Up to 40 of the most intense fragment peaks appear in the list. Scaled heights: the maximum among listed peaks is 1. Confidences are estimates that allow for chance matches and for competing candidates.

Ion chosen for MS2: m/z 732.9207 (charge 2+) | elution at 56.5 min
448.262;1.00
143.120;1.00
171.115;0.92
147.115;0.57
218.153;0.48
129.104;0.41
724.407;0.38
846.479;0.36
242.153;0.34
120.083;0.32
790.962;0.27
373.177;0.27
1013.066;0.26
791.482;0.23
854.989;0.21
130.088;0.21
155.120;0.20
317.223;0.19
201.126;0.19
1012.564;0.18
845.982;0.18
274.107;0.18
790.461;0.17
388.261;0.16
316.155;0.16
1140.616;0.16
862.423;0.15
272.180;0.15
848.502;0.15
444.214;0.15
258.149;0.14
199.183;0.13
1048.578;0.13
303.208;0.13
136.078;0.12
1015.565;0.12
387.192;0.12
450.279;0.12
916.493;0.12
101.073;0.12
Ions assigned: 147.115: y1, 129.104: y1-H2O, 724.407: precursor-NH3++, 120.083: immonium F, 791.482: y7, 130.088: y1-NH3, 155.120: b1, 1140.616: y10, 848.502: y8, 303.208: y3, 136.078: immonium Y, 1015.565: b9, 450.279: y4, 916.493: b8
Putative IDs:
  [Delta:H(2)C(2)]-KGIYEGLEVFGVK [40%]
  other [60%]

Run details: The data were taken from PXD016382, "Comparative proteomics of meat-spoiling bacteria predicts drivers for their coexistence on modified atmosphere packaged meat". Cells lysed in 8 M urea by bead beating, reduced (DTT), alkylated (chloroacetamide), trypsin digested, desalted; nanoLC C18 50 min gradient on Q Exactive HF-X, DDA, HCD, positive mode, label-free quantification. Conditions of this sample: material: bacterial cells; medium: meat simulation medium; time: exponential growth phase. Digestion enzyme: trypsin. Spectra were recorded on Q Exactive HF-X using HCD fragmentation.